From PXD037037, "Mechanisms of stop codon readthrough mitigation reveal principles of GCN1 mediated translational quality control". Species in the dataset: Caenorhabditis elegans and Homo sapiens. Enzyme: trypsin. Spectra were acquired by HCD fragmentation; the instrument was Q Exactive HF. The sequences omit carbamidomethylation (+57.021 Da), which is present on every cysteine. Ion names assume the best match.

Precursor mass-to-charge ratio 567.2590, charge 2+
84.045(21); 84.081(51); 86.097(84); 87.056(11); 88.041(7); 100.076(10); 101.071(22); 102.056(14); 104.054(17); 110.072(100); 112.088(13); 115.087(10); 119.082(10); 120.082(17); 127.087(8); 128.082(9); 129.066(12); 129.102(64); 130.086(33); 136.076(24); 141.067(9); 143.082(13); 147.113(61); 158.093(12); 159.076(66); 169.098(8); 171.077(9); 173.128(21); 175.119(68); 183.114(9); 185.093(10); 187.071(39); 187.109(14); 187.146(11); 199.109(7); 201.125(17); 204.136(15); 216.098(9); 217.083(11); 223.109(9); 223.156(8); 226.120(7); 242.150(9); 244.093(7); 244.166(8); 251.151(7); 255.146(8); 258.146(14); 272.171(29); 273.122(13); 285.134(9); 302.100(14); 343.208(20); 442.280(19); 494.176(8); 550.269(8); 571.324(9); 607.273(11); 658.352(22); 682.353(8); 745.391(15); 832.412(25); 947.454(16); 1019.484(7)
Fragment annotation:
  175.119 y1 +R
  272.171 y2 +P
  343.208 y3 +A
  442.280 y4 +V
  571.324 y5 +E
  658.352 y6 +S
  745.391 y7 +S
  832.412 y8 +S
  947.454 y9 +D
  187.071 b2 +DA
  302.100 b3 +D
  158.093 y1-NH3
  255.146 y2-NH3
  88.041 a1
  159.076 a2
  84.045 immonium E-H2O
  102.056 immonium E
  112.088 immonium R-NH3
Leading candidate: DADSSSEVAPR (prob. 0.99)
PTMs: none
Share of listed intensity explained: 33%
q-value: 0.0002
Protein: Enhanced Nuclear RnaI (RNAi), T. Duchaine (enri-1, Q9U5C0)
Location: 267-277
Taxon: Caenorhabditis elegans
Order not shown by the fragments: D1-A2